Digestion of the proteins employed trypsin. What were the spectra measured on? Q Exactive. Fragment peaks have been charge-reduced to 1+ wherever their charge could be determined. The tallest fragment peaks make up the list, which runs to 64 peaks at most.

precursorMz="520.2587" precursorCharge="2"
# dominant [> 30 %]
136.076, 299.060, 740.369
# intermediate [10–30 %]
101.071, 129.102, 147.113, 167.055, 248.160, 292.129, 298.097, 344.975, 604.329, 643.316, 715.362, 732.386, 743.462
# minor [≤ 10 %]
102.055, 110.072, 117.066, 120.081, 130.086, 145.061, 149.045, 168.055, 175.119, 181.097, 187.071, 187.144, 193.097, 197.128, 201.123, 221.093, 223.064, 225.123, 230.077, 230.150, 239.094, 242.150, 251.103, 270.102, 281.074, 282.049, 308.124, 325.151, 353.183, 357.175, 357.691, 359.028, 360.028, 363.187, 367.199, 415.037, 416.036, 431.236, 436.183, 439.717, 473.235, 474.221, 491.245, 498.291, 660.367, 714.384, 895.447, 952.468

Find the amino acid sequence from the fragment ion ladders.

Precursor record: m/z 520.2587 | charge 2+ | neutral mass 1038.503 Da.

y ions read from the C-terminal end; the starting point is water plus a proton (19.018):
y1 147.113: +128.095 = K
y2 248.160: +101.047 = T
y3 363.187: +115.027 = D
y4 491.245: +128.058 = Q
y5 604.329: +113.084 = L/I
y6 732.386: +128.057 = Q
y7 895.447: +163.061 = Y
y8 952.468: +57.021 = G
Subtracting the last y ion from MH+: 87.04 = S

b ladder as read from the N-terminus, with a proton (1.007) as the base:
b2 145.061: +144.054 = a gap consistent with G + S
b3 308.124: +163.063 = Y
b4 436.183: +128.059 = Q

Peptide: SGYQLQDTK | calculated mass: 1038.498 Da. Note that the steps do not separate L from I.

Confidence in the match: 99%
Peak assignments: 147.113 y1, 248.160 y2, 363.187 y3, 491.245 y4, 604.329 y5, 732.386 y6, 895.447 y7, 952.468 y8, 145.061 b2, 308.124 b3, 436.183 b4, 129.102 y1-H2O, 130.086 y1-NH3, 230.150 y2-H2O, 473.235 y4-H2O, 474.221 y4-NH3, 714.384 y6-H2O, 715.362 y6-NH3, 357.691 y6-H2O²⁺, 439.717 y7-NH3²⁺, 117.066 a2, 193.097 int. GY-CO, 221.093 int. GY, 242.150 int. QL, 292.129 int. YQ, 357.175 int. LQD, 101.071 imm. Q, 136.076 imm. Y